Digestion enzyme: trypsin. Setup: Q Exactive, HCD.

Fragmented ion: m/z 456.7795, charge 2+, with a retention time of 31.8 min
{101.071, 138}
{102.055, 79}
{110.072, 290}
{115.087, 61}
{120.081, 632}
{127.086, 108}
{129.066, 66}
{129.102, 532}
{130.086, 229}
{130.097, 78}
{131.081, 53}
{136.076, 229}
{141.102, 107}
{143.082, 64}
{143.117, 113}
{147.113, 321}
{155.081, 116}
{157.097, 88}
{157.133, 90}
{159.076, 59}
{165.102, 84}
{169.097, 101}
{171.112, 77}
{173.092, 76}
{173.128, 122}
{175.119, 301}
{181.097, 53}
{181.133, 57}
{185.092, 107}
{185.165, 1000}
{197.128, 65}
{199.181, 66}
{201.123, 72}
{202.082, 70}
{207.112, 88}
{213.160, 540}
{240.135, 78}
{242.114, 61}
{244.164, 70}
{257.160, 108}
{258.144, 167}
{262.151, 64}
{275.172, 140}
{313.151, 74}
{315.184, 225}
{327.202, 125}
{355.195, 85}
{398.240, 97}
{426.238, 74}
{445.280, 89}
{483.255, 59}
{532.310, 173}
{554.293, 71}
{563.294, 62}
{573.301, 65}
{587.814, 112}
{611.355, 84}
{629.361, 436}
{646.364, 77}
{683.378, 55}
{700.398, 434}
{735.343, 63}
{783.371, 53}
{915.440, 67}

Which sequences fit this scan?
LVAPSGIQK
Confidence: almost certain, 99%

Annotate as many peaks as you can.
101.071 imm(Q) | 129.102 y1-H2O | 130.086 y1-NH3 | 141.102 int(AP-CO) | 143.117 int(VA-CO) | 147.113 y1 | 157.097 int(PS-CO) | 169.097 int(AP) | 171.112 int(VA) | 185.092 int(PS) | 185.165 a2 | 213.160 b2 | 242.114 int(PSG) | 257.160 y2-H2O | 258.144 y2-NH3 | 275.172 y2 | 313.151 int(APSG) | 315.184 y6^2+ | 355.195 int(VAPS) | 445.280 y4 | 483.255 int(PSGIQ) | 532.310 y5 | 611.355 y6-H2O | 629.361 y6 | 683.378 y7-NH3 | 700.398 y7

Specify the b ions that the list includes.
b2.

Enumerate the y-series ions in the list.
y1, y2, y4, y5, y6 and y7.

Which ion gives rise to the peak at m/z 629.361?
m/z 629.361 corresponds to y6, i.e. the last 6 residues (PSGIQK), charge 1+.

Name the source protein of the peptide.
Protein lin-54 homolog (mip120, A1Z9E2), residues 185 to 193 (not unique: other genes encoding it, 1).